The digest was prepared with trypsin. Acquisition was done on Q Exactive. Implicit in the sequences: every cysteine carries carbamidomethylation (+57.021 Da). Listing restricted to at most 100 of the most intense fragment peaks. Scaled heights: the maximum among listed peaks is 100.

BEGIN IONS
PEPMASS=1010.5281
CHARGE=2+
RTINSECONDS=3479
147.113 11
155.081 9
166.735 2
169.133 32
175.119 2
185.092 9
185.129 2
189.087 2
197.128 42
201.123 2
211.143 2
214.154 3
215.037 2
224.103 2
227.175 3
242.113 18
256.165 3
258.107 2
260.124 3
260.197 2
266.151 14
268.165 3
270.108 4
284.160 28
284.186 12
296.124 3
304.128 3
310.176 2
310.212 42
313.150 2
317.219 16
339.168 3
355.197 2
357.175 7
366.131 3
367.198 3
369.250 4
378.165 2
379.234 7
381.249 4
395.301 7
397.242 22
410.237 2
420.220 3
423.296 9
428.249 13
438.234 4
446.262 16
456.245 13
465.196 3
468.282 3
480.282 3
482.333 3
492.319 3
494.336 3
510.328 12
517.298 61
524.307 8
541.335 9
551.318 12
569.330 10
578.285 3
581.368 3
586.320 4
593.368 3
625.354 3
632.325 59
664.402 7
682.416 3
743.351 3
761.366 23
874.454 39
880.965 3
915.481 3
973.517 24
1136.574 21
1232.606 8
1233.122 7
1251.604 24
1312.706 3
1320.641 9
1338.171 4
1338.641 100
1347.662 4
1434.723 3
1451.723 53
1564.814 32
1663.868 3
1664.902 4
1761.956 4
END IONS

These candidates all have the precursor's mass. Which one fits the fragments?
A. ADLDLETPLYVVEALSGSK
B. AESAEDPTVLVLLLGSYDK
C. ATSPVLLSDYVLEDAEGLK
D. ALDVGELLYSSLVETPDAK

C

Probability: 0.99
Fragment assignments: {"y(1)+": 147.113, "b(2)-H2O+": 155.081, "internal PV-CO": 169.133, "internal SP": 185.092, "internal TS": 189.087, "internal PV": 197.128, "internal LS": 201.123, "internal LL": 227.175, "b(3)-H2O+": 242.113, "internal AEG": 258.107, "b(3)+": 260.124, "y(2)+": 260.197, "internal SPV-H2O": 266.151, "internal SPV": 284.160, "internal PVL": 310.212, "y(3)+": 317.219, "b(4)-H2O+": 339.168, "b(4)+": 357.175, "internal SDY": 366.131, "internal DYV": 378.165, "internal SPVL": 397.242, "internal PVLL": 423.296, "y(4)-H2O+": 428.249, "b(5)-H2O+": 438.234, "y(4)+": 446.262, "b(5)+": 456.245, "internal SDYV": 465.196, "internal PVLLS": 510.328, "y(5)+": 517.298, "a(6)+": 541.335, "b(6)-H2O+": 551.318, "b(6)+": 569.330, "internal PVLLSD": 625.354, "y(6)+": 632.325, "b(7)-H2O+": 664.402, "b(7)+": 682.416, "y(7)-H2O+": 743.351, "y(7)+": 761.366, "y(8)+": 874.454, "y(16)++": 880.965, "y(17)-H2O++": 915.481, "y(9)+": 973.517, "y(10)+": 1136.574, "y(11)+": 1251.604, "y(12)-H2O+": 1320.641, "y(12)+": 1338.641, "y(13)+": 1451.723, "y(14)+": 1564.814, "y(15)+": 1663.868}